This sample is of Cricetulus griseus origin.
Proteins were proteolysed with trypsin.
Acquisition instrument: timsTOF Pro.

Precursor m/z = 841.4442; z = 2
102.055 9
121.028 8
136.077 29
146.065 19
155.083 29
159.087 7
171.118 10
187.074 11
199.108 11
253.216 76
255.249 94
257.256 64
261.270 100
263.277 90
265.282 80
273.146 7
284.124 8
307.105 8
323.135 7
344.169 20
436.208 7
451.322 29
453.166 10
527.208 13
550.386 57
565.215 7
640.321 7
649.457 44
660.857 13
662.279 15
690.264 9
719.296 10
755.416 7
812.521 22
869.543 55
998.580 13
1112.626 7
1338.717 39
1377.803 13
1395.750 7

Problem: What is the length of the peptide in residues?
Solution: It contains 13 residues.

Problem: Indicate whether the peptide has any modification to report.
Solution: Yes (acetylation on the N-terminus and a TMTpro tag on K13).

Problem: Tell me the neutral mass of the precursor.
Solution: It is 1680.874 Da, since (m/z − 1.00728) × 2 gives that value.

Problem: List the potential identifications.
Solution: (ac)-MLGPEGGEGYVVK(tmtpro)
Chance of being right: 0.99
Also possible: none

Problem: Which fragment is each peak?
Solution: Imm-E (102.055) | Imm-Y (136.077) | a1 (146.065) | int. GPE (284.124) | b3 (344.169) | y1 (451.322) | int. PEGGEG (527.208) | y2 (550.386) | y3 (649.457) | y10-18^2 (660.857) | y4 (812.521) | y5 (869.543) | y6 (998.580) | y8 (1112.626) | y10 (1338.717) | y11 (1395.750)

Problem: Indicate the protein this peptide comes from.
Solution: Heterogeneous nuclear ribonucleoprotein F (Hnrnpf, A0A8C2M9S5), residues 2 to 14 (shared; other genes: 4).

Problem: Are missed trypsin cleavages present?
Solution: None.